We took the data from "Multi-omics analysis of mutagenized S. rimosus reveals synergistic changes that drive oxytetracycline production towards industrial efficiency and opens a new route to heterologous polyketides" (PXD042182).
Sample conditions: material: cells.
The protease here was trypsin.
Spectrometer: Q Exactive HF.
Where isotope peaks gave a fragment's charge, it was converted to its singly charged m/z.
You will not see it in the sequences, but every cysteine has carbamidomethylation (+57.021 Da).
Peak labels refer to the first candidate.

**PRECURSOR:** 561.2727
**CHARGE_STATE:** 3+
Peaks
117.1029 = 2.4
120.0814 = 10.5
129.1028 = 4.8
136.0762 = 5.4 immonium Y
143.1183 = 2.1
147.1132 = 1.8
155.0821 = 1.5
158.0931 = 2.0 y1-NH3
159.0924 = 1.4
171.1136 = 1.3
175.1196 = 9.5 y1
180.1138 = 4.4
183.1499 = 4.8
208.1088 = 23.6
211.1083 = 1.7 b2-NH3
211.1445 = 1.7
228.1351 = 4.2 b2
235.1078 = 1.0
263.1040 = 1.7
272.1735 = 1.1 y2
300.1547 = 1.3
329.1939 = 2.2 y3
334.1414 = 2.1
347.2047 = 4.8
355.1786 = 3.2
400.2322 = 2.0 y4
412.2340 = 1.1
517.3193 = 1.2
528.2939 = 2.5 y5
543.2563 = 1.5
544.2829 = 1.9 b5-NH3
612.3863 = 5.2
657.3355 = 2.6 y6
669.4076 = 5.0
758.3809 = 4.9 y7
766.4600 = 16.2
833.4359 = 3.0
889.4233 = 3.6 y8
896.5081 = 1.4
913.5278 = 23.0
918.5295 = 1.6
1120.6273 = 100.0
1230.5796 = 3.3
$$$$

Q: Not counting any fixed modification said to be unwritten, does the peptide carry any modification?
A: No modifications to list.

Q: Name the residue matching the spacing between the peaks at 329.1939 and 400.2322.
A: Spacing 71.0383 -> alanine (A), residue mass 71.0371.

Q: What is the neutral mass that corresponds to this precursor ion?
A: From (m/z − 1.00728) × 3 we get 1680.796 Da.

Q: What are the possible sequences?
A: VQIGYTMMTEQAGPR
ID confidence: very high, 99%

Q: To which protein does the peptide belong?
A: F420-dependent glucose-6-phosphate dehydrogenase (fgd2, A0ABY3YS27), residues 2 to 16.

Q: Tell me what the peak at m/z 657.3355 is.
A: Peak at m/z 657.3355, assigned y6: the last 6 residues (EQAGPR), charge 1+.